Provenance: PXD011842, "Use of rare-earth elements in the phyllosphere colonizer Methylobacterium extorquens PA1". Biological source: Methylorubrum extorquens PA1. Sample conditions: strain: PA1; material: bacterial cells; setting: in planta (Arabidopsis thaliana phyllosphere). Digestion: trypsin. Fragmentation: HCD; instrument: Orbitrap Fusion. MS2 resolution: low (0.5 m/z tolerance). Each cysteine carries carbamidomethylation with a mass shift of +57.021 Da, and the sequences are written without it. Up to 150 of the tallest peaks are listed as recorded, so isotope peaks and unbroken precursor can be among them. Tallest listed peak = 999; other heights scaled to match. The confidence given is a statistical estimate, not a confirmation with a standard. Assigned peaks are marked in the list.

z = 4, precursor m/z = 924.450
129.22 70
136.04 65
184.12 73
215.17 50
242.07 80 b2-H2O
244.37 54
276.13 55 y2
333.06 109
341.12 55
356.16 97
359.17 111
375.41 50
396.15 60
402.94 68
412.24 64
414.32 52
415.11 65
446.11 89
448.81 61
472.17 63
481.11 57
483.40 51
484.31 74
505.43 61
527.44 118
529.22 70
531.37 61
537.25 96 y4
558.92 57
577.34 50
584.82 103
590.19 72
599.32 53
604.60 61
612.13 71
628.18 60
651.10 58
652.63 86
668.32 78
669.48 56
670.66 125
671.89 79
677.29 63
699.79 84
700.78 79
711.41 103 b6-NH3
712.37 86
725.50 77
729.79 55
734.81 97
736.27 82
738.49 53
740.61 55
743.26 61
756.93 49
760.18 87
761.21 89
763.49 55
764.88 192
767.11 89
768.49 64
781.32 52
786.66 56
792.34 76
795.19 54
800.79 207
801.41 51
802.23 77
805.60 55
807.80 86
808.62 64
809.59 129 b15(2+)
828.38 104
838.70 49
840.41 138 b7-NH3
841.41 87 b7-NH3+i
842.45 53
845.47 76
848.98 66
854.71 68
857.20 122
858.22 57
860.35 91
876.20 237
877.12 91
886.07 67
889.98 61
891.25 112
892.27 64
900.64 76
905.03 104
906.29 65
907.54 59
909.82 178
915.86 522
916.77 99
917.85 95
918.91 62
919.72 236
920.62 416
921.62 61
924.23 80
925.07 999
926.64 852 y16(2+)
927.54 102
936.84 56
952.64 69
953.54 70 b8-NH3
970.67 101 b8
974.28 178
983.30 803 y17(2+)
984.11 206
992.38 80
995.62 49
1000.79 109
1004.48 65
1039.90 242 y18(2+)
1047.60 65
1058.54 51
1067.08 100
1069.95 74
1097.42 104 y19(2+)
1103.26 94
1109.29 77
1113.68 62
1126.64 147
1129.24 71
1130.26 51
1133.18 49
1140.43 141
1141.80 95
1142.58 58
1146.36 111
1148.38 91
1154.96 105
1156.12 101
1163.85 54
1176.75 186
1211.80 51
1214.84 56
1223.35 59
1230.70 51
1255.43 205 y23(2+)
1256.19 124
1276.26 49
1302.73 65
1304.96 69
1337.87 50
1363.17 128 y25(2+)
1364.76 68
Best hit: QMLQKVEITDGGDSDILTGDQIDRTELADFNEK (99%)
Mods: none
Monoisotopic mass: 3693.7680 Da
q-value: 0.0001
Protein match: DNA-directed RNA polymerase subunit beta' (rpoC, A9W8N9)
Residues: 1261-1293
Species: Methylorubrum extorquens
Neutral mass: 3693.771 Da